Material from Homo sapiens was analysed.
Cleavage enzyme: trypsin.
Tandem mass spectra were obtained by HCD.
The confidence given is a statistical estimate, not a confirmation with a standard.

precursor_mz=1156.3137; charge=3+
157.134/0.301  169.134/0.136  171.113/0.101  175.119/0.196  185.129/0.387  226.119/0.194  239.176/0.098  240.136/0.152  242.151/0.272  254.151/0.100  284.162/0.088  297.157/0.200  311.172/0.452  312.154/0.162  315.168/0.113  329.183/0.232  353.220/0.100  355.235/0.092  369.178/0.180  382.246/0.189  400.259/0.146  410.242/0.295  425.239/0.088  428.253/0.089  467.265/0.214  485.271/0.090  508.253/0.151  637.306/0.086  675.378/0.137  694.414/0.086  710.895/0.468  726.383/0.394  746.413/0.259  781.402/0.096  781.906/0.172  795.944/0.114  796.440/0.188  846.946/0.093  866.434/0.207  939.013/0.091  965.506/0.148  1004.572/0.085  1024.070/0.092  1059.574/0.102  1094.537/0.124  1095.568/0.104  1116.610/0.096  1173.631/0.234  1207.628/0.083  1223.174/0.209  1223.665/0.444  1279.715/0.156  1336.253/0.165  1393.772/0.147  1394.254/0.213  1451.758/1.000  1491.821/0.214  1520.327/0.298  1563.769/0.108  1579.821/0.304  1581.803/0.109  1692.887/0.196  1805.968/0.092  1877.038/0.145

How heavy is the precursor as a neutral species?
It is 3465.919 Da, since (m/z − 1.00728) × 3 gives that value.

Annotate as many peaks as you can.
1451.758 is y12, 311.172 is b4-H2O, 1223.665 is y22^2+ M+1, 726.383 is y12^2+, 185.129 is b2, 1579.821 is y13, 157.134 is a2, 1520.327 is y28^2+, 410.242 is b5-H2O, 242.151 is b3, 1173.631 is y21^2+, 329.183 is b4, 467.265 is b6-H2O, 1491.821 is b16, 1223.174 is y22^2+, 866.434 is y7, 1692.887 is y14, 175.119 is y1, 226.119 is int. QP, 369.178 is int. GPVD, 781.906 is y13-NH3^2+, 1336.253 is y24^2+, 312.154 is int. PVD, 1279.715 is y23^2+, 508.253 is y4, 965.506 is y8, 1393.772 is y25^2+, 400.259 is a5, 1877.038 is y16, 1094.537 is y9, 1059.574 is y19^2+, 171.113 is int. LG, 353.220 is int. VGPV, 254.151 is int. VGP, 781.402 is y13-H2O^2+, 1116.610 is y20^2+, 846.946 is y14^2+, 1805.968 is y15, 355.235 is int. LLQ, 1024.070 is y18^2+, 939.013 is y16^2+, 485.271 is b6, 428.253 is b5, 425.239 is int. PVDL, 637.306 is y5, 1004.572 is b11-H2O, 1207.628 is y10

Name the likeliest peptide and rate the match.
ALGSVGPVDLLVNNAAVALLQPFLEVTKEAFDR (confidence 0.99)

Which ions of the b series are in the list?
b2, b3, b4, b5, b6 and b16.